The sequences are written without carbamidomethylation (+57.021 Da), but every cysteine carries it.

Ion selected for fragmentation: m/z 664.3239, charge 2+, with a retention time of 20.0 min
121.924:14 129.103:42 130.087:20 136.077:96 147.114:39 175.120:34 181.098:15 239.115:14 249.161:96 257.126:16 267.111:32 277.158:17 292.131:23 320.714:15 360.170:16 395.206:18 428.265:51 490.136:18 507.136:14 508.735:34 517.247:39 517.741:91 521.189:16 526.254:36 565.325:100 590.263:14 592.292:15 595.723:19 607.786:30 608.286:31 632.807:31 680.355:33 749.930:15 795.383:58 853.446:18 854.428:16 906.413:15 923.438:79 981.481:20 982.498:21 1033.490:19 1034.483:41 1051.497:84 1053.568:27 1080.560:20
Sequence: LYQQDDHGPVR (secure)
Modified residues: none
Formula: C57H86N18O19
Calculated monoisotopic mass: 1326.6317 Da
Error: +1.2 ppm
Share of listed intensity explained: 65%
Bonds covered: 8 of 10
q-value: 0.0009
Protein: Dynactin subunit 1 (LOC113492373, A0A7E5VBP3)
Location: 893-903
Annotation: 175.120 = y1, 428.265 = y4, 565.325 = y5, 680.355 = y6, 795.383 = y7, 923.438 = y8, 1051.497 = y9, 526.254 = y9^2+, 607.786 = y10^2+, 277.158 = b2, 906.413 = y8-NH3, 1033.490 = y9-H2O, 1034.483 = y9-NH3, 517.247 = y9-H2O^2+, 517.741 = y9-NH3^2+, 249.161 = a2, 257.126 = int QQ, 292.131 = int YQ, 136.077 = immonium Y, 608.286 = y10^2+ isotope

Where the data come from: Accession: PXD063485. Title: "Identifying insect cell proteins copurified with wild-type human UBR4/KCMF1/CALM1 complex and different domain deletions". Source organism: Trichoplusia ni. Recorded for this sample: strain: High Five cells; material: purified recombinant human UBR4/KCMF1/CALM1 complex with copurified insect proteins; extract: HisTrap affinity and size-exclusion purification. The protein sample was treated with trypsin for digestion. These are HCD spectra acquired on Orbitrap Exploris 480.